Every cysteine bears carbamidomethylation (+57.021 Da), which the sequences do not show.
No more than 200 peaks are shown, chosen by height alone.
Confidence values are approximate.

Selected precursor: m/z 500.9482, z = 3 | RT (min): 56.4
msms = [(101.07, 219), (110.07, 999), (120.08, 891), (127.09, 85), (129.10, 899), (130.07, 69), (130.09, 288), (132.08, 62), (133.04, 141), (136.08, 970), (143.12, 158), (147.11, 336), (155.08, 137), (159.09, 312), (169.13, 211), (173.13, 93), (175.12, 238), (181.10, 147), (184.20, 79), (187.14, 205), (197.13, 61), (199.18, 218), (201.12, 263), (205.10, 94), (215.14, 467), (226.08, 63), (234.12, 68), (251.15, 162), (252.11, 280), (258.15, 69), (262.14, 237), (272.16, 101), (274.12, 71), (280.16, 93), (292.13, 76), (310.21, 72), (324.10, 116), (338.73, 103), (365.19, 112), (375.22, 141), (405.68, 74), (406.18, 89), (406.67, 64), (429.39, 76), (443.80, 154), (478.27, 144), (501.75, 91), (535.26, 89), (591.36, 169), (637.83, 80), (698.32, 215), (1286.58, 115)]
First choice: ILLHNLVYCLDK
Reliability: confident, 99%
Mass error: +3.8 ppm | Backbone bonds with an ion: 7 of 11 | Precursor neutral mass: 1499.823 Da | Residues the ladder does not order: L3-N5, L6-V7
Peak labels:
110.07 → imm H
129.10 → y1-H2O
130.09 → y1-NH3
133.04 → imm C(cam)
136.08 → imm Y
147.11 → y1
199.18 → a2
262.14 → y2
365.19 → internal LHN
375.22 → y3
478.27 → internal LLHN
535.26 → y4
591.36 → b5
637.83 → y10²⁺
698.32 → y5

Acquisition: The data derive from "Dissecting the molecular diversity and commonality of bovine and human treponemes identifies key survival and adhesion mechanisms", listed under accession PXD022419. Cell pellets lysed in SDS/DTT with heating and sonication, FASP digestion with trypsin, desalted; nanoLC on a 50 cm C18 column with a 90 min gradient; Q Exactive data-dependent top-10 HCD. Recorded for this sample: material: cell pellet. Protease used: trypsin. Analysis was carried out on Q Exactive.